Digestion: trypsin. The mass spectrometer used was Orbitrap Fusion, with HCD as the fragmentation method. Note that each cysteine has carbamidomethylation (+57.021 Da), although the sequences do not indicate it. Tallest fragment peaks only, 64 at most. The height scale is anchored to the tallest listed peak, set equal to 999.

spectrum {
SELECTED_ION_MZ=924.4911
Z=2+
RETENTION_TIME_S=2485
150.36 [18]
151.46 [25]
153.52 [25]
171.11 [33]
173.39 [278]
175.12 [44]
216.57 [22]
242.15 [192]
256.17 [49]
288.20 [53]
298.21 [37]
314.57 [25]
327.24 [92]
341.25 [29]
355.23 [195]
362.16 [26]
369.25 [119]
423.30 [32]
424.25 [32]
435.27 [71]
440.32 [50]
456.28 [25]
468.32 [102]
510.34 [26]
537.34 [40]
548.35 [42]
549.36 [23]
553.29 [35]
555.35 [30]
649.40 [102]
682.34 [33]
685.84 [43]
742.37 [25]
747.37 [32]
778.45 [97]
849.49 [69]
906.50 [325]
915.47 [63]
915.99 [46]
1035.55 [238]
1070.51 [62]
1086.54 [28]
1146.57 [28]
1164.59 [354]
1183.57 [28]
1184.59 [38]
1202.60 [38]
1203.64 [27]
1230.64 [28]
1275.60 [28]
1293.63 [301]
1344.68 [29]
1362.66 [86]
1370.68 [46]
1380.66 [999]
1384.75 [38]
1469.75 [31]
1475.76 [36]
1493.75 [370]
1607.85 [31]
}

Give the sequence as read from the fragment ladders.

The neutral mass calculated from the precursor m/z 924.4911 and charge 2+ is 1846.968 Da.

y-ion series, C-terminus onward, starting at 19.018 (water plus a proton):
y1 175.12: +156.10 = R
y2 288.20: +113.08 = L/I
y3 435.27: +147.07 = F
y4 548.35: +113.08 = L/I
y5 649.40: +101.05 = T
y6 778.45: +129.05 = E
y7 849.49: +71.04 = A
y8 906.50: +57.01 = G
y9 1035.55: +129.05 = E
y10 1164.59: +129.04 = E
y11 1293.63: +129.04 = E
y12 1380.66: +87.03 = S
y13 1493.75: +113.09 = L/I
Between the last y ion and the whole peptide (MH+): 354.22 = a gap, not read here

b series, N-terminal end first, starting from the mass of a proton (1.007):
b2 171.11: +170.10 = maybe A + V, or G + L/I; order not shown
b3 242.15: +71.04 = A
b4 355.23: +113.08 = L/I
b5 468.32: +113.09 = L/I
b6 555.35: +87.03 = S

So far the sequence reads [gap 170.10]ALLSEEEGAETLFLR, with masses in place of the unread parts. L is written for L/I.

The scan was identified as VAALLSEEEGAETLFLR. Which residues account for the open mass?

VA weighs 170.106, for the gap of 170.10.
Peptide mass: 1846.968 Da (calculated).

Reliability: firm, 99%
Peak annotations: 171.11 -> b2, 175.12 -> y1, 242.15 -> b3, 256.17 -> internal-AAL, 288.20 -> y2, 298.21 -> internal-ALL, 327.24 -> a4, 355.23 -> b4, 369.25 -> internal-AALL, 435.27 -> y3, 440.32 -> a5, 468.32 -> b5, 537.34 -> b6-H2O, 548.35 -> y4, 555.35 -> b6, 649.40 -> y5, 778.45 -> y6, 849.49 -> y7, 906.50 -> y8, 1035.55 -> y9, 1146.57 -> y10-H2O, 1164.59 -> y10, 1293.63 -> y11, 1362.66 -> y12-H2O, 1380.66 -> y12, 1493.75 -> y13